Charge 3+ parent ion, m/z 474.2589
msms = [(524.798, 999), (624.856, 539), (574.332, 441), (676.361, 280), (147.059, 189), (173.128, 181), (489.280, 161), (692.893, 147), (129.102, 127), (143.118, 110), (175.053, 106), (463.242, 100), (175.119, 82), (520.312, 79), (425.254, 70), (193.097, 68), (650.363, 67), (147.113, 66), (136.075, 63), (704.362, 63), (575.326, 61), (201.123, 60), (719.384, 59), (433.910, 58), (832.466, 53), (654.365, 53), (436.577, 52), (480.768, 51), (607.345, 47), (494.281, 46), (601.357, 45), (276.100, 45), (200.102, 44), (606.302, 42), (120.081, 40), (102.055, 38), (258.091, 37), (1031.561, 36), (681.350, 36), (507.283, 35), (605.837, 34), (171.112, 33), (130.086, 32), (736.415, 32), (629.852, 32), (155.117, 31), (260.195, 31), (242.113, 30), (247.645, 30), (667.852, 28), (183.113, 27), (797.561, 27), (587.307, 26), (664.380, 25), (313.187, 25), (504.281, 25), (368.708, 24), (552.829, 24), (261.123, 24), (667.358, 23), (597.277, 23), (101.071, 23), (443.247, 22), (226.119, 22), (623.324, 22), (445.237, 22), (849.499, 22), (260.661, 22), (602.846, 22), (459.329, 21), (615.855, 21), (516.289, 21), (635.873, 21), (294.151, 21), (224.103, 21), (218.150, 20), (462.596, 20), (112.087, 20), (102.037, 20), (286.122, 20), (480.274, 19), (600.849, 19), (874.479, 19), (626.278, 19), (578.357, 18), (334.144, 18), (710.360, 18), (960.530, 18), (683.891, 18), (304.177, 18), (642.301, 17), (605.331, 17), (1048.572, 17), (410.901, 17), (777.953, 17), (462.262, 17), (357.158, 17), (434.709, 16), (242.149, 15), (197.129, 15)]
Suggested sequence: NPARFDISPYLK
ID confidence: 90%
Close rivals: none close
Formula: C66H101N17O18; Calculated monoisotopic mass: 1419.7510 Da; Error: +2.7 ppm; Bond coverage: 5 of 11; Precursor neutral mass: 1419.755 Da; Residues whose order the peaks leave open: N1-P2, A3-I7, P9-Y10
Matched peaks: y1 at 147.113; y2 at 260.195; y4 at 520.312; y4^2 at 260.661; y5 at 607.345; y5^2 at 304.177; y10^2 at 605.331; y1-18 at 129.102; y1-17 at 130.086; immonium R-17 at 112.087; immonium F at 120.081; immonium Y at 136.075
Looks chimeric with: KDIFAELGLGGDDDKPKILKAK (5+, m/z 475.07): y2 at 218.150; y4 at 459.329; b4 at 504.281; b6 at 704.362; y7 at 797.561

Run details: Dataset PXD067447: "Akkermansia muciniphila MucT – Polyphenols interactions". This one is from Akkermansia muciniphila ATCC BAA-835. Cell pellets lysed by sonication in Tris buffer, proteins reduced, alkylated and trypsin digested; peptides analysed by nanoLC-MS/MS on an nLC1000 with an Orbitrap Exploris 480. Proteins were subjected to digestion with trypsin. Acquisition: HCD on Orbitrap Exploris 480.